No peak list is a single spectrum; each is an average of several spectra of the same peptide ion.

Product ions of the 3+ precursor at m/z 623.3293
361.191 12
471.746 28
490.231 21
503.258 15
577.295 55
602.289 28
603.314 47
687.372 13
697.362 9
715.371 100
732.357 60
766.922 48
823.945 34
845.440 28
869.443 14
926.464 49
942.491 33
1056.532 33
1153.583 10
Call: KC(+57.02)VVDLPGGPLEIEWR [99%]
Calculated monoisotopic mass: 1866.9662 Da
Matched intensity: 87%
Annotated peaks:
ion	m/z
y2	361.191
y7^2+	471.746
y3	490.231
b10-H2O^2+	503.258
y10^2+	577.295
b5	602.289
y4	603.314
a6	687.372
b6-H2O	697.362
b6	715.371
y5	732.357
y6	845.440
b8	869.443
b9	926.464
y7	942.491
y9	1056.532
y10	1153.583

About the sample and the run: This sample is of Zea mays origin. The experiment used CID for fragmentation.